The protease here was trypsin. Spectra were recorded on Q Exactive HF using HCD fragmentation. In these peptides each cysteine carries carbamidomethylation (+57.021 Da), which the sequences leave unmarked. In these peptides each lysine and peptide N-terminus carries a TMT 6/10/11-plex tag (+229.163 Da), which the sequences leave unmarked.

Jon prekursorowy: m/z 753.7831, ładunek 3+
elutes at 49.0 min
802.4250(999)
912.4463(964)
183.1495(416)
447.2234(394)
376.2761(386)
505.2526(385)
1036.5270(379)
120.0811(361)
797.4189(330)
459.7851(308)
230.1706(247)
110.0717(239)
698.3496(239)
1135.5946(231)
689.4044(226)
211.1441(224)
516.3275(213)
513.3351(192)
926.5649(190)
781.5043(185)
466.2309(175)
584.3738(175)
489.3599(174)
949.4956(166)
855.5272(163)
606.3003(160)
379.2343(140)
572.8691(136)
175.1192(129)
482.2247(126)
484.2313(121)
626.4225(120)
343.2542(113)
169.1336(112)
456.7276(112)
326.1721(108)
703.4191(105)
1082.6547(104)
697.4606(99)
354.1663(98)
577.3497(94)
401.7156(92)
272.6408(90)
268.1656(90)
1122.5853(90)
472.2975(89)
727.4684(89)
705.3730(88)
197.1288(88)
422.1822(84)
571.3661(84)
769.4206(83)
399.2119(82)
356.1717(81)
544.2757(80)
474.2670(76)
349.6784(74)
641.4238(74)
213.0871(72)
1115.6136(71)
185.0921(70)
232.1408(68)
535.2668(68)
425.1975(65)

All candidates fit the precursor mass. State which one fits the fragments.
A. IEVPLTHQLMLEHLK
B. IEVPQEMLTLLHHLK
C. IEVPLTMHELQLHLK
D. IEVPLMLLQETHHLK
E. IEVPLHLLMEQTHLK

It is E, IEVPLHLLMEQTHLK. The matched b and y ions number 8 for A, 6 for B, 8 for C, 7 for D and 13 for E.

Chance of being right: 99%
Ions assigned: 110.0717: imm H, 230.1706: tag ion, 326.1721: internal EVP, 343.2542: b1, 376.2761: y1, 459.7851: b6++, 472.2975: b2, 489.3599: y2, 516.3275: b7++, 571.3661: b3, 572.8691: b8++, 626.4225: y3, 727.4684: y4, 781.5043: b5, 855.5272: y5, 1115.6136: y7